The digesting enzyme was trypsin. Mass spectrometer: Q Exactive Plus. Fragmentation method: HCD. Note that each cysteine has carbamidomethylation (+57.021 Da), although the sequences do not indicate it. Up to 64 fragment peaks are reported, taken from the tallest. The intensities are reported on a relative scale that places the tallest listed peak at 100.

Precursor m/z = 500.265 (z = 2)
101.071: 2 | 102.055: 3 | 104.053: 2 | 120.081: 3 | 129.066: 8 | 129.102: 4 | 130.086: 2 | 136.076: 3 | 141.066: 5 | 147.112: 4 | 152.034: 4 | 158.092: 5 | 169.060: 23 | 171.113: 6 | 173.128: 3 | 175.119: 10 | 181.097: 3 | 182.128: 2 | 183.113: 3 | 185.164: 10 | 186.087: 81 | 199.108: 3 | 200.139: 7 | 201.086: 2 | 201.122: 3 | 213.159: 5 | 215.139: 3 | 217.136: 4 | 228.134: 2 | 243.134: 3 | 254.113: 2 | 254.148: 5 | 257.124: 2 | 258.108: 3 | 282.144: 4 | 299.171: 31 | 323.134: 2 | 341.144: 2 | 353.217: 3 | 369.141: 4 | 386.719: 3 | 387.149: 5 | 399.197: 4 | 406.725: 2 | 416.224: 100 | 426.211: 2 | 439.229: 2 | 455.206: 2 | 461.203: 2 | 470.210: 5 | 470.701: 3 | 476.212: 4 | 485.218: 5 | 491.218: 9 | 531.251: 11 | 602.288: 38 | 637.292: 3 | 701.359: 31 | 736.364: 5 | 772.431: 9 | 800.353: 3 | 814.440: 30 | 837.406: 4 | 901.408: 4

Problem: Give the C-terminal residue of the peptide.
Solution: The residue is arginine (R).

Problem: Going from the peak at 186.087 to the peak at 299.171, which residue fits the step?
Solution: Gap: 113.084 | Match: leucine or isoleucine (L/I) | Residue mass: 113.084

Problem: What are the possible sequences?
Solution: GQLVADPSGR
Estimated confidence: 99%
Could also be: none close

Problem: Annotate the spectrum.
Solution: 101.071 [imm(Q)]; 158.092 [a2]; 169.060 [b2-NH3]; 171.113 [internal-VA]; 175.119 [y1]; 185.164 [internal-LV-CO]; 186.087 [b2]; 213.159 [internal-LV]; 257.124 [y5-H2O²⁺]; 282.144 [b3-NH3]; 299.171 [b3]; 399.197 [y4-NH3]; 416.224 [y4]; 531.251 [y5]; 602.288 [y6]; 701.359 [y7]; 814.440 [y8]

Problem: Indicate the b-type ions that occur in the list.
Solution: b2 and b3.